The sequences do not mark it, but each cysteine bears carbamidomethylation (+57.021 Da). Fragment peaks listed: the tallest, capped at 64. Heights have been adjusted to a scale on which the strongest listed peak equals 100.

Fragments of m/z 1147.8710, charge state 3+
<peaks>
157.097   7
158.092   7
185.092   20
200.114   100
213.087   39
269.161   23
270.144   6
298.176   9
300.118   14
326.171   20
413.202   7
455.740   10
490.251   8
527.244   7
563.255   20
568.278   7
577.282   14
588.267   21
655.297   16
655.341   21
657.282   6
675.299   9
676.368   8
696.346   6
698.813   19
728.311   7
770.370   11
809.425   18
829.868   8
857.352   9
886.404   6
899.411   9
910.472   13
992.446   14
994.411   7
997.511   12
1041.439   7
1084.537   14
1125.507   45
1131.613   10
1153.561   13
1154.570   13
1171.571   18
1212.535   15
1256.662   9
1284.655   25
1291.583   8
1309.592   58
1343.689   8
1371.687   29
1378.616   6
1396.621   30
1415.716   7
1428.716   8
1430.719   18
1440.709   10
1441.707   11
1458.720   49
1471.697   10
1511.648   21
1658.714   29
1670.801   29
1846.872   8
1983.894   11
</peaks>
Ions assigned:
ion	m/z
int PS-CO	157.097
int PS	185.092
b1	200.114
int PD	213.087
y2	269.161
int SPD	300.118
int PDI	326.171
int SPDI	413.202
b8++	455.740
b9-H2O++	490.251
y4	527.244
y9++	563.255
b11-H2O++	577.282
int PDIFD	588.267
y11++	655.297
y5	655.341
int PDIFDS	675.299
b6	696.346
y12++	698.813
int PEEDKE	728.311
y6	770.370
b7	809.425
y14++	829.868
y15++	886.404
y7	899.411
b8	910.472
y17++	992.446
b9	997.511
b10	1084.537
y9	1125.507
b11-H2O	1153.561
b11-H2O isotope	1154.570
b11	1171.571
y10	1212.535
a12	1256.662
b12	1284.655
y11-H2O	1291.583
y11	1309.592
a13	1343.689
b13	1371.687
y12-H2O	1378.616
y12	1396.621
a14	1430.719
b14-H2O	1440.709
b14-H2O isotope	1441.707
b14	1458.720
y13	1511.648
y14	1658.714
b16	1670.801
y17	1983.894
First choice: (+43.01)-RPPSQSLTSSSLSSPDIFDSPSPEEDKEEHI
Assignment confidence: 99%
Modified residues: carbamylation on the N-terminus | Calculated mass: 3440.5856 Da | Mass error: +1.6 ppm | Intensity explained: 89% | Protein match: SH3 domain-containing kinase-binding protein 1 (SH3KBP1, Q96B97) | Position in protein: 490-520 | Protein's organism: Homo sapiens | Residues whose order the peaks leave open: P2-S6, P15-D16, P23-E24, H30-I31

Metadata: Sample organism: Homo sapiens. Recorded for this sample: clinical group: histologically normal; time: adult; material: CD4+ T cells; extract: basic reversed-phase peptide fractionation; method: basic reversed-phase fractionation, LTQ Orbitrap Elite; fraction: 01. The fragments were produced by HCD.